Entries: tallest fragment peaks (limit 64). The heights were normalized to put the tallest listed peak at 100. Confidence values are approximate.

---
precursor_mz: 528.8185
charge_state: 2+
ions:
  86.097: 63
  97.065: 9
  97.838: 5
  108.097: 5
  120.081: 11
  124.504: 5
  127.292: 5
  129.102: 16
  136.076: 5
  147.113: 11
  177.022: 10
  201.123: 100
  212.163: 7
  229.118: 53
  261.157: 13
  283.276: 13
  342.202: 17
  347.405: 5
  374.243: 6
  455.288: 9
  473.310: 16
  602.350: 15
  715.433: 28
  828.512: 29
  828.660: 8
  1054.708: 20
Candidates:
#1 DILLEVLNK - almost certain, 99%
Molecular formula: C48H85N11O15 | Calculated mass: 1055.6227 Da | Explained intensity: 77% | Cleavages seen: 7 of 8 | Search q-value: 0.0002 | Protein match: Small conductance mechanosensitive channel (SAMN05444388_101239, A0A1M5G3S5) | Observed mass: 1055.622 Da | Stretches of unproven order: D1-I2
Interpreted peaks: 147.113: y1 +K, 261.157: y2 +N, 374.243: y3 +L, 473.310: y4 +V, 602.350: y5 +E, 715.433: y6 +L, 828.512: y7 +L, 229.118: b2 +DI, 342.202: b3 +L, 455.288: b4 +L, 129.102: y1-H2O, 201.123: a2, 86.097: immonium L/I

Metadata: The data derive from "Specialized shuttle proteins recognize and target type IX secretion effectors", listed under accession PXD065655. The sample is from Flavobacterium johnsoniae. The digesting enzyme was trypsin. The spectra were recorded on Q Exactive Plus. Fragment m/z values are singly charged equivalents where a charge could be assigned, and as recorded otherwise.